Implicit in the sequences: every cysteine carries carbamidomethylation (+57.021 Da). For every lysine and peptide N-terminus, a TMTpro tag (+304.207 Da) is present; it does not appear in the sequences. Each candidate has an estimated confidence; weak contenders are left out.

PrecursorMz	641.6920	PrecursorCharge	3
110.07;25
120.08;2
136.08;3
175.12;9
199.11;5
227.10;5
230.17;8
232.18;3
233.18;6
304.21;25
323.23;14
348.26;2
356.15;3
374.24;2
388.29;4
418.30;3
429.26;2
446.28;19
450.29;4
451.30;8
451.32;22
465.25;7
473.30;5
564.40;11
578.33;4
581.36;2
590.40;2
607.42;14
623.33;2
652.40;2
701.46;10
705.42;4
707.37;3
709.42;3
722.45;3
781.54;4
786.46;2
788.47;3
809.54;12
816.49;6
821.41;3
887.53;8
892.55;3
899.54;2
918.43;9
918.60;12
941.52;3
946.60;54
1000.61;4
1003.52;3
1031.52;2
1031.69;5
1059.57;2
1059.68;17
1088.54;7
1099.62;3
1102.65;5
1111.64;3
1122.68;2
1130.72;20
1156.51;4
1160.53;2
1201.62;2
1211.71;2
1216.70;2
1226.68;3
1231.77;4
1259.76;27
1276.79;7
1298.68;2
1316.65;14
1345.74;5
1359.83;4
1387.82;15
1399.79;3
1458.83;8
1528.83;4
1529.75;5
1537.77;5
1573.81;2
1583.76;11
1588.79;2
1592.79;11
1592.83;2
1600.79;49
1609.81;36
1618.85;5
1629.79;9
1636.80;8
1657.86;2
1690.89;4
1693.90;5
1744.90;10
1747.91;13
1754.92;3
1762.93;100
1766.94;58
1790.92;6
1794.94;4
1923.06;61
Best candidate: CLED(-h2o)NLGIDKR - 0.40
Neutral mass: 1922.054 Da
Interpreted peaks: 175.12 y1 | 304.21 y2²⁺ | 465.25 b1 | 578.33 b2 | 590.40 y2-NH3 | 607.42 y2 | 705.42 y3-NH3 | 707.37 b3 | 722.45 y3 | 892.55 y5 | 918.43 b5 | 1003.52 a6 | 1031.52 b6 | 1088.54 b7 | 1102.65 y7-NH3 | 1201.62 b8 | 1216.70 y8 | 1316.65 b9 | 1345.74 y9 | 1458.83 y10 | 1923.06 prec

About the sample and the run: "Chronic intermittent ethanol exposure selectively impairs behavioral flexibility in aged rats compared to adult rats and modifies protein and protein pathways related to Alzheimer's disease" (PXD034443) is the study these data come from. Species sampled: Rattus norvegicus. Sample conditions: material: hippocampus; time: aged (70 weeks old at start); tmt mix: ethanol gavage and water gavage rats; fraction: 6. Peptides were generated by digestion with trypsin. Run on Q Exactive HF.